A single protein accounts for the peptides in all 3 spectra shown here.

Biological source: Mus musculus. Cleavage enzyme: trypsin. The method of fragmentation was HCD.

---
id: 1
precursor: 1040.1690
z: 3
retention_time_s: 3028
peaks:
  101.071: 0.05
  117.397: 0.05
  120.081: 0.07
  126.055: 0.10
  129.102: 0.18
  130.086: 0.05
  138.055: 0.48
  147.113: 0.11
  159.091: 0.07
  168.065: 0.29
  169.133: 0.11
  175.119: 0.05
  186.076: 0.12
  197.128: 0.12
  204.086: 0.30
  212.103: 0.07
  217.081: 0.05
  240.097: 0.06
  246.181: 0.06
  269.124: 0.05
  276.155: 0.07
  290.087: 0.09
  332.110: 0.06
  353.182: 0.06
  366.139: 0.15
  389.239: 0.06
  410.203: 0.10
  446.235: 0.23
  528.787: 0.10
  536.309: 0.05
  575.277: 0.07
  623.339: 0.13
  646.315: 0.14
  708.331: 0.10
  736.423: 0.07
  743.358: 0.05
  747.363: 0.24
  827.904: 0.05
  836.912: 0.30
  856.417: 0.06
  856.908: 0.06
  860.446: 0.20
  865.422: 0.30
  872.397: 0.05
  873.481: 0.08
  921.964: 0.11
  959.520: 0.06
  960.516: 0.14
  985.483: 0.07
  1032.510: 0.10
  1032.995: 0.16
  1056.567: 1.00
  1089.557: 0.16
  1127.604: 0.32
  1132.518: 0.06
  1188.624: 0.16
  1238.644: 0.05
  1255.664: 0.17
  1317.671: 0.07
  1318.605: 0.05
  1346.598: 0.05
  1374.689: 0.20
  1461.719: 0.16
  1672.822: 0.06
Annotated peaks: 175.119 -> y1 | 446.235 -> y4 | 575.277 -> y5 | 646.315 -> y6 | 747.363 -> y7 | 860.446 -> y8 | 959.520 -> y9 | 1056.567 -> y10 | 528.787 -> y10^2 | 1127.604 -> y11 | 1255.664 -> y12 | 217.081 -> b2 | 332.110 -> b3 | 743.358 -> b7 | 872.397 -> b8 | 985.483 -> b9 | 1132.518 -> b10 | 1318.605 -> b11 | 1238.644 -> y12-NH3 | 101.071 -> Imm-Q | 159.091 -> Imm-W
Call: SEDSKPVELM[Oxidation]WSDETLQAPVLTAEPSSR
Conf.: confident

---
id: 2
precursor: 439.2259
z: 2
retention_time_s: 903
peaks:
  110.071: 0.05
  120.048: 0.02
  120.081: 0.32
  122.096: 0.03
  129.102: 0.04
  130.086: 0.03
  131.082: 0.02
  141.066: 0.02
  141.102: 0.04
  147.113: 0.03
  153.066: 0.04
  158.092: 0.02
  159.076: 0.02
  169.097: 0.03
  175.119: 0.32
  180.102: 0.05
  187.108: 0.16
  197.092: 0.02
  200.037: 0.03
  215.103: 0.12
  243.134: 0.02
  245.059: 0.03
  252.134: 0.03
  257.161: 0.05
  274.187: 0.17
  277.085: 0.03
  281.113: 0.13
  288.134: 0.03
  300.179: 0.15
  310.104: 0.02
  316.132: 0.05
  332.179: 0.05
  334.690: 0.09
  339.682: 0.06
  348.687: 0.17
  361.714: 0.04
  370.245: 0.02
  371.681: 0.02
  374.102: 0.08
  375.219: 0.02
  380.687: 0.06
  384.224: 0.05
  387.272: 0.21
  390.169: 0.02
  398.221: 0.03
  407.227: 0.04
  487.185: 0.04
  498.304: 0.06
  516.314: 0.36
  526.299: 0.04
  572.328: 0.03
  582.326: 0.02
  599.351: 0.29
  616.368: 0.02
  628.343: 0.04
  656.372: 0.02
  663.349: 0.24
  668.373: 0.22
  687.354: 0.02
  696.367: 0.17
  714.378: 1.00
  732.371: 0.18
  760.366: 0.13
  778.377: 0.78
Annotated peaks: 175.119 -> y1 | 274.187 -> y2 | 387.272 -> y3 | 516.314 -> y4 | 663.349 -> y5 | 332.179 -> y5^2 | 778.377 -> y6 | 215.103 -> b2 | 158.092 -> y1-NH3 | 257.161 -> y2-NH3 | 370.245 -> y3-NH3 | 498.304 -> y4-H2O | 599.351 -> y5-CH4SO | 300.179 -> y5-CH4SO^2 | 714.378 -> y6-CH4SO | 760.366 -> y6-H2O | 380.687 -> y6-H2O^2 | 197.092 -> b2-H2O | 187.108 -> a2 | 407.227 -> parent-CH4SO^2 | 243.134 -> internal EL | 277.085 -> internal M[Oxidation]E | 390.169 -> internal M[Oxidation]EL
Call: VS[Formyl]M[Oxidation]ELVR
Conf.: probable
Lower-ranked matches: [Formyl]-VSM[Oxidation]ELVR (unlikely)
Same sequence; the site is what is uncertain.

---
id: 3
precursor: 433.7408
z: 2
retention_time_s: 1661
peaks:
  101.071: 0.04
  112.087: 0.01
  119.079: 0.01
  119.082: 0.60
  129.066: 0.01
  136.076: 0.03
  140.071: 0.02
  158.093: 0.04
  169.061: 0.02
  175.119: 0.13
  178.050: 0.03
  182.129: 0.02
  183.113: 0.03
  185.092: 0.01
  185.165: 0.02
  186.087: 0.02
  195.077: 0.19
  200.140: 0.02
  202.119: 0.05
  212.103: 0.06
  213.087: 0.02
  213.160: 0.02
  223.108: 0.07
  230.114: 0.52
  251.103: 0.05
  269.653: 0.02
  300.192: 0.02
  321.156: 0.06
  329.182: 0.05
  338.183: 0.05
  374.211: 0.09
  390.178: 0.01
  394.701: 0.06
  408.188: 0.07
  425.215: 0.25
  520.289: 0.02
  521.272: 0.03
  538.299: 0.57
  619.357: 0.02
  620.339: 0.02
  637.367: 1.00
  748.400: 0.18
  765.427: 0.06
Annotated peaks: 175.119 -> y1 | 338.183 -> y2 | 425.215 -> y3 | 538.299 -> y4 | 269.653 -> y4^2 | 637.367 -> y5 | 765.427 -> y6 | 230.114 -> b2 | 329.182 -> b3 | 158.093 -> y1-NH3 | 321.156 -> y2-NH3 | 408.188 -> y3-NH3 | 520.289 -> y4-H2O | 521.272 -> y4-NH3 | 619.357 -> y5-H2O | 620.339 -> y5-NH3 | 748.400 -> y6-NH3 | 374.211 -> y6-H2O^2 | 212.103 -> b2-H2O | 213.087 -> b2-NH3 | 202.119 -> a2 | 185.165 -> internal VL-CO | 213.160 -> internal VL | 223.108 -> internal SY-CO | 251.103 -> internal SY | 300.192 -> internal VLS | 101.071 -> Imm-Q | 112.087 -> Imm-R-NH3 | 136.076 -> Imm-Y
Call: TQVLSYR
Conf.: confident

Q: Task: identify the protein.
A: Alpha-1B-glycoprotein (A1bg, Q19LI2).

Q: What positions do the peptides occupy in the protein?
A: TQVLSYR (74-80), SEDSKPVELMWSDETLQAPVLTAEPSSR (304-331), VSMELVR (448-454).

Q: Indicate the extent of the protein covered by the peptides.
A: 42 of its 512 residues (8%).